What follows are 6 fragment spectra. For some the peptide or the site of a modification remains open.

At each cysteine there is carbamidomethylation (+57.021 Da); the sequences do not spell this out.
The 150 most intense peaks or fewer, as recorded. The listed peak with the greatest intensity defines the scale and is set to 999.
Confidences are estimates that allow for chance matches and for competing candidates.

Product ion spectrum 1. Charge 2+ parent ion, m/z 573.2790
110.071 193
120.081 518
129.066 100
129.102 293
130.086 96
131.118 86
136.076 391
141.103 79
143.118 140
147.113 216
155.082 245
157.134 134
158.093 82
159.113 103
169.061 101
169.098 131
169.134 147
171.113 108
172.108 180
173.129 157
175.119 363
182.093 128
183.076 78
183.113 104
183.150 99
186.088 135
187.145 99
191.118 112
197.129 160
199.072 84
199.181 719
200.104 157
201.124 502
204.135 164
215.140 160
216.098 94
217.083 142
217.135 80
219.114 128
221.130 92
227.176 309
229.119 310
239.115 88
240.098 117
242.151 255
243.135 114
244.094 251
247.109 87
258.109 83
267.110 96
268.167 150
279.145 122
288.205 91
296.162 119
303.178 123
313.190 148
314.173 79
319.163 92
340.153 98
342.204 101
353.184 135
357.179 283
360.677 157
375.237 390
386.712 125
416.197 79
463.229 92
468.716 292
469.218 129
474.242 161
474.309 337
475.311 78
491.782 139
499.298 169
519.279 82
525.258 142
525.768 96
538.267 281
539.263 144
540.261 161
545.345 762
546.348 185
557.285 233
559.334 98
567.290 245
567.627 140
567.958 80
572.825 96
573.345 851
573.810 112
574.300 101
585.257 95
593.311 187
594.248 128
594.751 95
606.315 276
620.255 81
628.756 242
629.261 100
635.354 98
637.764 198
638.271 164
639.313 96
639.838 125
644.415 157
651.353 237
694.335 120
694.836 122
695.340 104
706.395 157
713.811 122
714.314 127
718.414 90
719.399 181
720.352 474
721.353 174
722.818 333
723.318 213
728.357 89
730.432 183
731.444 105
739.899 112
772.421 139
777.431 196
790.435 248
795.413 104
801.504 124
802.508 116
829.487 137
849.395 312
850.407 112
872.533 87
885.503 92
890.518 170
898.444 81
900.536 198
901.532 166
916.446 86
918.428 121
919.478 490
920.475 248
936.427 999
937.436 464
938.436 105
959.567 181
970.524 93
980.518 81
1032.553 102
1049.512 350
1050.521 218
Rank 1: unidentified

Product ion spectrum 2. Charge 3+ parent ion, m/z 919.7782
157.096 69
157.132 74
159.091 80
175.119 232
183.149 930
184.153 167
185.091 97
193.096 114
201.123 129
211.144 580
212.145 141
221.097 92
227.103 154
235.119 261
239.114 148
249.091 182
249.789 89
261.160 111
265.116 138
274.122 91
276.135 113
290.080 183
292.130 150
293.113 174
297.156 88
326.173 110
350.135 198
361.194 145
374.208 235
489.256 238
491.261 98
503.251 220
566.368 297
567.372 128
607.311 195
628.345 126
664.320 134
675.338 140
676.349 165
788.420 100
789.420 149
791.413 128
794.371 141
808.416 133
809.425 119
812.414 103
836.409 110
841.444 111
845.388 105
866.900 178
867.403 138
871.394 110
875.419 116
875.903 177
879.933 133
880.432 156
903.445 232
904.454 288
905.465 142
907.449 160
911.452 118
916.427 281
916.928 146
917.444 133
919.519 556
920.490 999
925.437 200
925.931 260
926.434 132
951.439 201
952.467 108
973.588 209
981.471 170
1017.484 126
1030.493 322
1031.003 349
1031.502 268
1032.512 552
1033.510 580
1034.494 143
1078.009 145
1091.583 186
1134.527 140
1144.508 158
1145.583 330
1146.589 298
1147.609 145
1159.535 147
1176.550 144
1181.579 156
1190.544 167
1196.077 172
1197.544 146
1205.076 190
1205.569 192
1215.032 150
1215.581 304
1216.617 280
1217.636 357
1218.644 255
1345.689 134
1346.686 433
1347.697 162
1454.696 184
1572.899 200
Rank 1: unidentified

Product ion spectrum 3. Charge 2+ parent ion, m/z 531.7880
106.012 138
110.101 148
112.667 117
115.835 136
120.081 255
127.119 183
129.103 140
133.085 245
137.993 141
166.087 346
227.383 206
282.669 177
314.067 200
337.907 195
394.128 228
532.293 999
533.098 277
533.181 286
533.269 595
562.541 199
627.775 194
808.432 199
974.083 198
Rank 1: unidentified

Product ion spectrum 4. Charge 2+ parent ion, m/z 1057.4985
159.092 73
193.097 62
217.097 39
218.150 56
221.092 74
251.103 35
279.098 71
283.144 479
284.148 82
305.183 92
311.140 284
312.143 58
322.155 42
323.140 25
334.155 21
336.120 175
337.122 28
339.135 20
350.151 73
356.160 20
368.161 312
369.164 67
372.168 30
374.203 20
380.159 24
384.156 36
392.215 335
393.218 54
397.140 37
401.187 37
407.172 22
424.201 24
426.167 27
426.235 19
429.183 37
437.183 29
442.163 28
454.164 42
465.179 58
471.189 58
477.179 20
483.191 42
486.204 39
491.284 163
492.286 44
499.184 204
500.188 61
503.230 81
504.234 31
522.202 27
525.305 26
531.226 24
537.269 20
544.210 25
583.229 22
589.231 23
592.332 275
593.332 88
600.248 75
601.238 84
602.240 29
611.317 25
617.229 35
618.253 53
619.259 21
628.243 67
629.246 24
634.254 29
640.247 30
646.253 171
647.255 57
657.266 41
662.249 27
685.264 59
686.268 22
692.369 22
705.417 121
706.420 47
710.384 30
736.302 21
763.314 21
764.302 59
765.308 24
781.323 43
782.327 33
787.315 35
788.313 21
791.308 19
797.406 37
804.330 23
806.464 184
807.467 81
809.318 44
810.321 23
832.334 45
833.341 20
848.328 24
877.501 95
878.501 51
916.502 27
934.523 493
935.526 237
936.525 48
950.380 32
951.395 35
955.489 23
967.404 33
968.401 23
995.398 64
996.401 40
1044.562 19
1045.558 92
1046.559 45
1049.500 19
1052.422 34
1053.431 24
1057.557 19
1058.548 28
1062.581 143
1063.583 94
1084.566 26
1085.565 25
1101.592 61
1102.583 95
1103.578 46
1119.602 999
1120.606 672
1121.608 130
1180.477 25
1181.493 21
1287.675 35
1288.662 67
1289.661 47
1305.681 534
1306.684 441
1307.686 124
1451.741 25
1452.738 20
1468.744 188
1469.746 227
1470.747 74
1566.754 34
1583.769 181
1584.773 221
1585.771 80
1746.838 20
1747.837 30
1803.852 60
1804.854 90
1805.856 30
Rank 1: not identified

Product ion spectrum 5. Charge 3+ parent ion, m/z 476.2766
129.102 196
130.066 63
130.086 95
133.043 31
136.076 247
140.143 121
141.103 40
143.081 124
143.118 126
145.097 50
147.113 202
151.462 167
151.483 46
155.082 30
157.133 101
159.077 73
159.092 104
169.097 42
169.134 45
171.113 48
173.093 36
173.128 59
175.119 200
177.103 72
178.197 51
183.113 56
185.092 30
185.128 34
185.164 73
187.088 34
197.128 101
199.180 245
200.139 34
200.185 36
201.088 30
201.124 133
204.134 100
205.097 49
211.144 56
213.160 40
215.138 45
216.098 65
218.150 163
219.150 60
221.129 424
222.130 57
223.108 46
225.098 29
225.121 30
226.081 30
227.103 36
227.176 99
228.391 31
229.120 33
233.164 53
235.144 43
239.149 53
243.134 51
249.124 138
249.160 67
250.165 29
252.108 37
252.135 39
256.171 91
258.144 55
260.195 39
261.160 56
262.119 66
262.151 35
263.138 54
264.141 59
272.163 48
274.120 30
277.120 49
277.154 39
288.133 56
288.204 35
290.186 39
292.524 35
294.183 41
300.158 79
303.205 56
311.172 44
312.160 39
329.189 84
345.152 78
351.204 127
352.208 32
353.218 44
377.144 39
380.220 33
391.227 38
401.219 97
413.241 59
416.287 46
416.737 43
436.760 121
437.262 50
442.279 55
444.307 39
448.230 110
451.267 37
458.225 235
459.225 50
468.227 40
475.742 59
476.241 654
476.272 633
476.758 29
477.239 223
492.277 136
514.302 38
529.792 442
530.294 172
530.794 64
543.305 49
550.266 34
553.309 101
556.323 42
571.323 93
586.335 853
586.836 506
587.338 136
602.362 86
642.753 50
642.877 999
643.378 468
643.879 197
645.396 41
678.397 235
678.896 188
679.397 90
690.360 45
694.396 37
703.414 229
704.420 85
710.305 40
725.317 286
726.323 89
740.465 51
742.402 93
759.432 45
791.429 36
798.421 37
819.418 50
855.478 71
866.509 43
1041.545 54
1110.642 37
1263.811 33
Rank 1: ALTNGSLPAGTRLR, very low, 30%; or something else, medium, 70%
Annotation: y1 175.12, y2 288.20, y3 444.31, y5 602.36, y8++ 442.28, y10++ 514.30, y11++ 571.32, y13++ 678.40, b2 185.13, y8-NH3 866.51, a2 157.13, y13++ isotope 678.90, y13++ 2nd isotope 679.40

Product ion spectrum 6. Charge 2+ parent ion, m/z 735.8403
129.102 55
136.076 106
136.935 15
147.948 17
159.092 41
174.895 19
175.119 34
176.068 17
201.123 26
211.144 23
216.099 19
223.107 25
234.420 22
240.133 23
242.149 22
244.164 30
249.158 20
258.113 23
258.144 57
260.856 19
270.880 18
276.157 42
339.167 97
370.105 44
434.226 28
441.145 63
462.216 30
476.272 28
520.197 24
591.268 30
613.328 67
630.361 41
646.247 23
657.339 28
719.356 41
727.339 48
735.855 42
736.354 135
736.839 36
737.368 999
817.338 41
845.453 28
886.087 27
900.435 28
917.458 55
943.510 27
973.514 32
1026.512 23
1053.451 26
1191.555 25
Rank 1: unknown

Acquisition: Organism: Homo sapiens. Sample details: strain: HEK-293T; material: cells; genotype: Flag-CDK4 overexpression; treatment: anti-Flag immunoprecipitation; time: 48 h after transfection; extract: Flag M2-agarose pull-down, SDS-PAGE. Protein digestion was performed with trypsin. How were the spectra acquired? On Orbitrap Fusion Lumos, using HCD.